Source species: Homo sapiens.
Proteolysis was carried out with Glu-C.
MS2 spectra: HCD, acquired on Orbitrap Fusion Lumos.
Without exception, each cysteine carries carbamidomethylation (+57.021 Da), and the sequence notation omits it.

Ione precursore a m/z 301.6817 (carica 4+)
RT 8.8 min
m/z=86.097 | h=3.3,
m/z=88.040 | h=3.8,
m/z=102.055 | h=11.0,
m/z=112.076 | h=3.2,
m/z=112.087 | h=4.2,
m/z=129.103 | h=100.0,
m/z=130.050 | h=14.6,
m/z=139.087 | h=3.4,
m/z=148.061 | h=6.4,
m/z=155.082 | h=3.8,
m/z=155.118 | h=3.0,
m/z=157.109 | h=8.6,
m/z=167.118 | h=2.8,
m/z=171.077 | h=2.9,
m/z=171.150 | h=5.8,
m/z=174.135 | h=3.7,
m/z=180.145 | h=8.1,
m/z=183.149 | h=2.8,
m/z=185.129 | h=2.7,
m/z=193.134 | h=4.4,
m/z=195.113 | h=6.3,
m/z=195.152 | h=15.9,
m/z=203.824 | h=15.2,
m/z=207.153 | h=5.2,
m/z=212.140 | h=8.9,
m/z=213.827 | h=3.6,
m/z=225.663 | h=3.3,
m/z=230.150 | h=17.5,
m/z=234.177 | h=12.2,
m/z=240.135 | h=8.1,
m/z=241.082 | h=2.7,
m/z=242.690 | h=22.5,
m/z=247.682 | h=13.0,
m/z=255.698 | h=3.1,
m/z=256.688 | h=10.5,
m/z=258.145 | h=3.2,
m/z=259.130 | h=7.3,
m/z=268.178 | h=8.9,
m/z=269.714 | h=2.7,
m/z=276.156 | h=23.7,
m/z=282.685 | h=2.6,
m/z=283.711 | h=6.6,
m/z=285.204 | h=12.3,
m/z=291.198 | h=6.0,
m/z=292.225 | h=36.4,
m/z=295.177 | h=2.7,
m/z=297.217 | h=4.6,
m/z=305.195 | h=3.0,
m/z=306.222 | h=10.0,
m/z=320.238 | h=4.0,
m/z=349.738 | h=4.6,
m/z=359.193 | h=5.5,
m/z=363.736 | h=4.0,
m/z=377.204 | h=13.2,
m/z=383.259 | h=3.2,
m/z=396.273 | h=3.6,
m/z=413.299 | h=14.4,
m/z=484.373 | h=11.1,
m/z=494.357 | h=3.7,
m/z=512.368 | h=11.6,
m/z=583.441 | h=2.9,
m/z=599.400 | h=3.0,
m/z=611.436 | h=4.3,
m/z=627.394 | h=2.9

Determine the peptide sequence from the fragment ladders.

Precursor m/z 301.6817, charge 4+, neutral mass 1202.698 Da.

Take water plus a proton (19.018) as the start and read the y series from the C-terminus:
y1 148.061: +129.043 = E
y2 276.156: +128.095 = K
y3 377.204: +101.048 = T
Whole peptide (MH+) minus the last y ion: 826.50 = unidentified residues

Reading the b ions from the N-terminus, with a proton (1.007) as the start:
b2 285.204: +284.197 = a gap, perhaps K + R
b3 413.299: +128.095 = K
b4 512.368: +99.069 = V
b5 611.436: +99.068 = V

Between the cleavages of b 611.436 and y 377.204, by the precursor mass: 216.07 = a gap, perhaps D + T, or E + S

These steps get as far as {284.197}KVV{216.07}TKE, leaving the gaps open.

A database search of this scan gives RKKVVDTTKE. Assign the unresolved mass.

RK accounts for the 284.197 gap (calc. 284.196).
DT accounts for the 216.07 gap (calc. 216.075).
The whole peptide comes to 1202.698 Da, against 1202.698 measured.

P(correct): 0.99
Marked peaks: Imm-D (88.040); Imm-E (102.055); Imm-R-17 (112.087); y1-18 (130.050); y1 (148.061); b3^2 (207.153); b4-18^2 (247.682); b4^2 (256.688); y2-18 (258.145); y2-17 (259.130); b2-17 (268.178); y2 (276.156); b2 (285.204); b5-18^2 (297.217); b5^2 (306.222); y3-18 (359.193); b6^2 (363.736); y3 (377.204); b3-17 (396.273); b3 (413.299); a4 (484.373); b4-18 (494.357); b4 (512.368); a5 (583.441); b5 (611.436)